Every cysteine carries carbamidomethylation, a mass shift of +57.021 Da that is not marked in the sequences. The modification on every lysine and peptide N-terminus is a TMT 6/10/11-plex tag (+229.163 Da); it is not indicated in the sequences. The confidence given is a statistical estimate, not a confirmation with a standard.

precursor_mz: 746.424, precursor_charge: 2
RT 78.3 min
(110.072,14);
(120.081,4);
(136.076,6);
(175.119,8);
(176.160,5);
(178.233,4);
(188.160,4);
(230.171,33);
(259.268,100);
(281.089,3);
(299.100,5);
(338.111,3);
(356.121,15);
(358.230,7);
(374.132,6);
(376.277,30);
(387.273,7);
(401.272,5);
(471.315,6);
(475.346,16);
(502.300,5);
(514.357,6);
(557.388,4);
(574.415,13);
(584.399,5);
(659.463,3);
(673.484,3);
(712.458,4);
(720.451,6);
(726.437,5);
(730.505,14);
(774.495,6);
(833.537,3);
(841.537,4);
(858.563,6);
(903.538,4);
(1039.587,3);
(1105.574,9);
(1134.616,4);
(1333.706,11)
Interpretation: QLLQYDDVLR
Confidence: confident, 99%
Other contenders: none
Modifications: only the fixed ones
Theoretical neutral mass: 1490.8296 Da
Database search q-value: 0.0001
Protein match: Protein translocase subunit SecA (secA, P28366)
Taxon: Bacillus subtilis
Neutral mass: 1490.833 Da
Order taken from the database: Y5-D6, V8-L9
Labelled peaks: immonium Y = 136.076, y1 = 175.119, tag ion = 230.171, b1 = 358.230, y3 = 387.273, b2 = 471.315, y4 = 502.300, b3 = 584.399, b4 = 712.458, b7 = 1105.574, y9 = 1134.616

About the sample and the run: The specimen is from Bacillus subtilis PY79. Enzyme used for proteolysis: trypsin. The instrument in this experiment was Orbitrap Fusion.